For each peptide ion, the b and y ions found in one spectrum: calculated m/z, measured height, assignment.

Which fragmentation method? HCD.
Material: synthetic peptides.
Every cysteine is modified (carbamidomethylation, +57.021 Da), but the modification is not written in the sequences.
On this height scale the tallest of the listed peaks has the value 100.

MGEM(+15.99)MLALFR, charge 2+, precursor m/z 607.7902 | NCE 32
mz:506.309 ab:100 y4+
mz:750.433 ab:83 y6+
mz:619.393 ab:81 y5+
mz:435.271 ab:40 y3+
mz:1083.533 ab:32 y9+
mz:318.112 ab:31 b3+
mz:189.069 ab:30 b2+
mz:897.469 ab:29 y7+
mz:322.187 ab:28 y2+
mz:175.119 ab:22 y1+
mz:465.147 ab:21 b4+
mz:449.238 ab:12 y7++
mz:1026.511 ab:7 y8+
mz:596.188 ab:5 b5+
mz:709.272 ab:3 b6+
mz:513.759 ab:1 y8++
mz:780.309 ab:1 b7+
mz:542.270 ab:1 y9++
mz:893.393 ab:1 b8+
mz:310.200 ab:1 y5++

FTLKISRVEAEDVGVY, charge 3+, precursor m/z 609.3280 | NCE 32
mz:182.081 ab:100 y1+
mz:695.372 ab:35 b12++
mz:773.417 ab:33 b14++
mz:744.906 ab:7 b13++
mz:249.123 ab:6 b2+
mz:822.951 ab:5 b15++
mz:281.150 ab:5 y2+
mz:637.859 ab:4 b11++
mz:1545.827 ab:4 b14+
mz:537.819 ab:2 b9++
mz:573.338 ab:2 b10++
mz:1074.631 ab:1 b9+
mz:603.386 ab:1 b5+
mz:1389.737 ab:1 b12+
mz:690.419 ab:1 b6+
mz:490.302 ab:1 b4+
mz:473.298 ab:1 b8++
mz:423.763 ab:1 b7++

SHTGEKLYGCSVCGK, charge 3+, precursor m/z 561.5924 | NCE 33
mz:225.098 ab:100 b2+
mz:767.317 ab:63 y7+
mz:729.839 ab:52 y13++
mz:930.381 ab:46 y8+
mz:364.165 ab:38 y3+
mz:550.265 ab:20 y5+
mz:679.316 ab:19 y12++
mz:204.134 ab:16 y2+
mz:1043.465 ab:15 y9+
mz:710.296 ab:14 y6+
mz:326.146 ab:13 b3+
mz:586.284 ab:12 y10++
mz:512.210 ab:11 b5+
mz:640.305 ab:11 b6+
mz:463.233 ab:8 y4+
mz:147.113 ab:6 y1+
mz:377.198 ab:6 b7++
mz:465.694 ab:6 y8++
mz:753.389 ab:4 b7+
mz:610.772 ab:3 b11++
mz:355.652 ab:3 y6++
mz:1171.560 ab:3 y10+
mz:458.730 ab:3 b8++
mz:522.236 ab:2 y9++
mz:650.805 ab:2 y11++
mz:383.167 ab:2 b4+
mz:973.474 ab:1 b9+
mz:916.452 ab:1 b8+
mz:660.306 ab:1 b12++
mz:1319.605 ab:1 b12+
mz:320.656 ab:1 b6++
mz:487.241 ab:1 b9++
mz:798.369 ab:1 y14++
mz:1220.536 ab:1 b11+

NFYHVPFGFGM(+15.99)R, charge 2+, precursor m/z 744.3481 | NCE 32
mz:827.387 ab:100 y7+
mz:562.241 ab:74 b4+
mz:661.309 ab:33 b5+
mz:425.182 ab:29 b3+
mz:262.119 ab:28 b2+
mz:926.455 ab:18 y8+
mz:1063.514 ab:11 y9+
mz:175.119 ab:5 y1+
mz:532.261 ab:3 y9++
mz:583.266 ab:3 y5+
mz:730.334 ab:3 y6+
mz:613.792 ab:3 y10++
mz:1226.578 ab:2 y10+
mz:379.176 ab:2 y3+
mz:414.197 ab:2 y7++
mz:526.244 ab:1 y4+
mz:687.327 ab:1 y11++
mz:758.362 ab:1 b6+
mz:463.731 ab:1 y8++
mz:1109.520 ab:1 b9+
mz:905.430 ab:1 b7+
mz:962.452 ab:1 b8+

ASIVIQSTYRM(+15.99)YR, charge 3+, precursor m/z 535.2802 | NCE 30
mz:666.840 ab:100 y10++
mz:617.306 ab:81 y9++
mz:723.382 ab:30 y11++
mz:560.764 ab:19 y8++
mz:766.898 ab:9 y12++
mz:159.076 ab:8 b2+
mz:272.160 ab:5 b3+
mz:175.119 ab:5 y1+
mz:496.735 ab:5 y7++
mz:371.229 ab:3 b4+